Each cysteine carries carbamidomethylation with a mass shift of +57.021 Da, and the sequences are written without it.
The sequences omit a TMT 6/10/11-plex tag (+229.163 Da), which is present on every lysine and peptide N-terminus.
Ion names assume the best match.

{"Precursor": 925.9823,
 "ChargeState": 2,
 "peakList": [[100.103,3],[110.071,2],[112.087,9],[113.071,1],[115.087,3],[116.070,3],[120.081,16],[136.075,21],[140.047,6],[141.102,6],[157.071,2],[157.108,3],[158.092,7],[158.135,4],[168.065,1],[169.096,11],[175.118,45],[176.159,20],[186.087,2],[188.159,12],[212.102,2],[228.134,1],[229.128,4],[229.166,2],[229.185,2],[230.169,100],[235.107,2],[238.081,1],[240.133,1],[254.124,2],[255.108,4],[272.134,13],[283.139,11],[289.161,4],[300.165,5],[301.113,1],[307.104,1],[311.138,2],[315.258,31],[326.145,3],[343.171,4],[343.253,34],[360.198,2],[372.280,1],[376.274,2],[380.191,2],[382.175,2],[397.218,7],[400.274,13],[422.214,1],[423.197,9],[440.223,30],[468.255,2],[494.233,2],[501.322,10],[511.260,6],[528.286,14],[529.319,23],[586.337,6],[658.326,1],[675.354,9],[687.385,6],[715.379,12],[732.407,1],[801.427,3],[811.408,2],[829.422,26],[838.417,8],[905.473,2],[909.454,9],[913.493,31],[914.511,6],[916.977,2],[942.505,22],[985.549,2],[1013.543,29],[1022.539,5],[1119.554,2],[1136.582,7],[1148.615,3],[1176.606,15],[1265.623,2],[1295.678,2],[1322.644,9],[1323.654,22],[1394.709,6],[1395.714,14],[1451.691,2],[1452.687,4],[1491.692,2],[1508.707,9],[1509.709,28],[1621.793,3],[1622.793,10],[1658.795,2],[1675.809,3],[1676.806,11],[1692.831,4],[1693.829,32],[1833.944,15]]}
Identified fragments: {"imm. R-17": 112.087, "imm. F": 120.081, "imm. Y": 136.075, "int(AP-28)": 141.102, "y1-18": 157.108, "y1-17": 158.092, "int(AP)": 169.096, "y1": 175.118, "int(AN)": 186.087, "int(NL)": 228.134, "tag ion": 230.169, "int(AY)": 235.107, "int(APA)": 240.133, "y2-17": 272.134, "int(PAN)": 283.139, "y2": 289.161, "int(GEN)": 301.113, "int(YF)": 311.138, "a1": 315.258, "y3-17": 343.171, "b1": 343.253, "y3": 360.198, "a2": 372.280, "int(AYF)": 382.175, "b2": 400.274, "y4-17": 440.223, "a3": 501.322, "y5-17": 511.260, "y5": 528.286, "b3": 529.319, "b4": 586.337, "y6-17": 658.326, "y6": 675.354, "a5": 687.385, "b5": 715.379, "a6": 801.427, "b6-18": 811.408, "b6": 829.422, "y7": 838.417, "y8": 909.454, "a7": 914.511, "precursor-18^2": 916.977, "b7": 942.505, "a8": 985.549, "b8": 1013.543, "y9": 1022.539, "y10-17": 1119.554, "y10": 1136.582, "a9": 1148.615, "b9": 1176.606, "y11": 1265.623, "y12": 1322.644, "b11": 1394.709, "y13": 1451.691, "y14-17": 1491.692, "y14": 1508.707}
Leading candidate: LGEGENLAYFAPANR
Estimated confidence: 0.99
Other possibilities: none
Mods: only the fixed ones
Elemental formula: C80[13C]4H128N21[15N]O25
Calculated monoisotopic mass: 1849.9526 Da
Precursor error: -1.4 ppm
Cleavages seen: 14 of 14
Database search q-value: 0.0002
Protein: SCP domain-containing protein (NEMVEDRAFT_v1g79411, A7RF72)
Protein's organism: Nematostella vectensis

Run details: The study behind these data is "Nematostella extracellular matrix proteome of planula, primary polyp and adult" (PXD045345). The biological material was derived from Nematostella vectensis. Sample details: material: decellularized mesoglea (extracellular matrix). Protease used: trypsin. Measured on Q Exactive.